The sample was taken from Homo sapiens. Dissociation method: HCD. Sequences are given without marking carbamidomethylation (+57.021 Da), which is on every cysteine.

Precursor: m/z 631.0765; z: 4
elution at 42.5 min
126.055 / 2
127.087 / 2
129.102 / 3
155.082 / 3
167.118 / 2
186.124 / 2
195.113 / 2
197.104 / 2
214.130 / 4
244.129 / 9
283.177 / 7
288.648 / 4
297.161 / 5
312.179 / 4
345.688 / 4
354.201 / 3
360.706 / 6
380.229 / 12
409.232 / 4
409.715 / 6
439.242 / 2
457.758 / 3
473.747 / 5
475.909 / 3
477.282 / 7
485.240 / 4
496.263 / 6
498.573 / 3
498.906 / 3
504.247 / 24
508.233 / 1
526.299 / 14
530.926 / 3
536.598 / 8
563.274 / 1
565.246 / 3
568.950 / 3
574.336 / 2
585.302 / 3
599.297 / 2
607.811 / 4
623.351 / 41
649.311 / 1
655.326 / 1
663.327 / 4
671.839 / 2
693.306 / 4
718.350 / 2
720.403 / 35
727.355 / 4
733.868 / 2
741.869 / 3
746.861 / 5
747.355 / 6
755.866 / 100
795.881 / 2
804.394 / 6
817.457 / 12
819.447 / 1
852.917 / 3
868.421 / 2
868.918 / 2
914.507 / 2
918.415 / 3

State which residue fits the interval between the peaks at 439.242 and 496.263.
Difference 57.021, in line with glycine (G) (residue mass 57.021).

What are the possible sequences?
GRPQGPPQQGGHQQGPPPPPPGKPQ, probability 99%

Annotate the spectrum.
internal GP-CO 127.09
internal GP 155.08
internal PP-CO 167.12
internal GK 186.12
internal PP 195.11
b2-NH3 197.10
b2 214.13
y2 244.13
internal PGK 283.18
b6-NH3++ 288.65
b6++ 297.16
y6++ 312.18
b7++ 345.69
y7++ 360.71
internal PPGK 380.23
y8++ 409.23
b8++ 409.72
b4 439.24
y9++ 457.76
b9++ 473.75
internal PPPGK 477.28
b14+++ 485.24
b5 496.26
b15+++ 504.25
y5 526.30
b16+++ 536.60
b17+++ 568.95
internal PPPPGK 574.34
b12++ 599.30
y6 623.35
b13++ 663.33
b14-H2O++ 718.35
y7 720.40
b14++ 727.36
b15-H2O++ 746.86
b15-NH3++ 747.36
b15++ 755.87
b16-NH3++ 795.88
b16++ 804.39
y8 817.46
b17++ 852.92
y9 914.51

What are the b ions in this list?
b2, b4, b5, b6, b7, b8, b9, b12, b13, b14, b15, b16 and b17.

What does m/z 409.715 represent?
Ion: b8++. m/z: 409.715. Corresponds to the first 8 residues (GRPQGPPQ), charge 2+.

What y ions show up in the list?
y2, y5, y6, y7, y8 and y9.